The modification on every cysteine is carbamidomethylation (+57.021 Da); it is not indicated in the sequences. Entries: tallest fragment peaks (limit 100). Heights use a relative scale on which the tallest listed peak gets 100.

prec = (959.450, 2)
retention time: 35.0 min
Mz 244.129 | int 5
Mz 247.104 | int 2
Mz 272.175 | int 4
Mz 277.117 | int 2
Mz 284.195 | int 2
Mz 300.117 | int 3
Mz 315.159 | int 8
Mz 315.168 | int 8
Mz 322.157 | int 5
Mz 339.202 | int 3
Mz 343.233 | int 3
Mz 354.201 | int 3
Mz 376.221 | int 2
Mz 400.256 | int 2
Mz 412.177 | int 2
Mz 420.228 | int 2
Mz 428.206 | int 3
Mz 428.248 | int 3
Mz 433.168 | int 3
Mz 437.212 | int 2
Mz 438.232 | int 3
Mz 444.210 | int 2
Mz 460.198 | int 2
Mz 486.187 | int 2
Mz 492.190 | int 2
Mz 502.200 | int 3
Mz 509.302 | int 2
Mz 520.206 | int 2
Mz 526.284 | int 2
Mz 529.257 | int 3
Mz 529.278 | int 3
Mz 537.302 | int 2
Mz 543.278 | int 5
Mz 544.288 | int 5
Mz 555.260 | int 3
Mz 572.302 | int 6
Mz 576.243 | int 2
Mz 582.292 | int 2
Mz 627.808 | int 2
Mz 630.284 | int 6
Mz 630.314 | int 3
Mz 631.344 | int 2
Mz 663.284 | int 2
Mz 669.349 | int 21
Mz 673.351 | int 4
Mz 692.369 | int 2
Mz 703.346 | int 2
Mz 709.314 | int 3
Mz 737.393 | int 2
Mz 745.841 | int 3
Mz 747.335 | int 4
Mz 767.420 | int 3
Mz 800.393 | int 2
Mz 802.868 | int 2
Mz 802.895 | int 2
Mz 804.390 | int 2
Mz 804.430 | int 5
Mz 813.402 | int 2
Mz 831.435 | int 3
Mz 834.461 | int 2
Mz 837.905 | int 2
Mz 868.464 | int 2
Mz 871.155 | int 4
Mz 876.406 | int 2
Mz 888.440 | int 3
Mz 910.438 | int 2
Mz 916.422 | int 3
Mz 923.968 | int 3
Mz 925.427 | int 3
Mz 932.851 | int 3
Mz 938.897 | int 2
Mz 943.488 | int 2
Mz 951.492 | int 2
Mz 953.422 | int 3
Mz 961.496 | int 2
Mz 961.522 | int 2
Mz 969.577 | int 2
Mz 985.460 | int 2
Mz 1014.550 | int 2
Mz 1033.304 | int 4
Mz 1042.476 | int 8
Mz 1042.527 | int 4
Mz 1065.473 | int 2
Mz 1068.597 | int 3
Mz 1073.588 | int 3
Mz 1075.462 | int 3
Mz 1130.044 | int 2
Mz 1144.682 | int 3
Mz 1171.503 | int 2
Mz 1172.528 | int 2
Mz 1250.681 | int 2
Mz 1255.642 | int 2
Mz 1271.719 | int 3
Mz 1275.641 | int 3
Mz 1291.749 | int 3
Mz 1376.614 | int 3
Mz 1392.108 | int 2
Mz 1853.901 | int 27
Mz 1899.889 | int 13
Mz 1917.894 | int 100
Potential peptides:
1. SGVAIN(deam)GFEGGQMPLHM(ox)R: 90%
Molecular formula: C81H128N24O26S2; Calculated mass: 1916.8873 Da; Intensity explained: 41%; From protein: Large ribosomal subunit protein uL15 (rplO, B8H4F3); Protein positions: 43-60; Measured neutral mass: 1916.885 Da
Ion assignments: b3 = 244.129, b4 = 315.168, y2 = 322.157, a5 = 400.256, b5 = 428.248, b6 = 543.278, y4-NH3 = 555.260, y4 = 572.302, b7-H2O = 582.292, y5 = 669.349, y13 2+ = 745.841, y6 = 800.393, y15 2+ = 837.905, b9 = 876.406, b10-NH3 = 916.422, y8 = 985.460, y9 = 1042.476, parent = 1917.894

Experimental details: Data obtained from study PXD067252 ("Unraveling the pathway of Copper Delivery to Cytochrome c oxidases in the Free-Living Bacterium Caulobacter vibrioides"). Organism(s): Caulobacter vibrioides NA1000. Sample details: strain: NA1000; material: whole cells. Digestion: trypsin. Data acquired on timsTOF Pro.